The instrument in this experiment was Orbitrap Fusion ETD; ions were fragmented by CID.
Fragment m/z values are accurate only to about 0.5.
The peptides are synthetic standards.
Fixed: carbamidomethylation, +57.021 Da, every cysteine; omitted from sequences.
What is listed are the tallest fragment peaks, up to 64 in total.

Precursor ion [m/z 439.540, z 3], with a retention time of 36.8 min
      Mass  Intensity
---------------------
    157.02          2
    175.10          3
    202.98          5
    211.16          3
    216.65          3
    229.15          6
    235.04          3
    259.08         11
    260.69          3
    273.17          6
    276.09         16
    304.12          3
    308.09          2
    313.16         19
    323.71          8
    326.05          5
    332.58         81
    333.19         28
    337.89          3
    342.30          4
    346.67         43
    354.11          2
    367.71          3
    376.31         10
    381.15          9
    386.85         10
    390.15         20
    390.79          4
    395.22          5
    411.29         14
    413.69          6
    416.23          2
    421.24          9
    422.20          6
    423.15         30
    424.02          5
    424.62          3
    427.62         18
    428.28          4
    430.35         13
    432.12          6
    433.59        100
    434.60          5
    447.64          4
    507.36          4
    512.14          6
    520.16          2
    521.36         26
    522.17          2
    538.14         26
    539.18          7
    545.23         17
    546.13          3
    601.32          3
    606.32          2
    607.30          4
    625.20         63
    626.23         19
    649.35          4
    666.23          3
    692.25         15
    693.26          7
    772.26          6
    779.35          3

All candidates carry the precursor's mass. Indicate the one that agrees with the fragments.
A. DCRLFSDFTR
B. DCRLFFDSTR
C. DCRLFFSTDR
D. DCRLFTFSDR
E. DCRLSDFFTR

Chosen: A (DCRLFSDFTR).

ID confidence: very high, 99%
Annotated peaks:
157.02	y1-18
175.10	y1
259.08	y2-17
276.09	y2
313.16	y5^2
346.67	b5^2
381.15	b6-18^2
386.85	y6^2
390.15	b6^2
423.15	y3
424.02	y3 iso1
432.12	b3
433.59	prec-18^3
447.64	b7^2
520.16	y4-18
521.36	y8^2 or b8^2
538.14	y4
539.18	y4 iso1
545.23	b4
546.13	b4 iso1
601.32	y9^2
625.20	y5
626.23	y5 iso1
692.25	b5
693.26	b5 iso1
772.26	y6
779.35	b6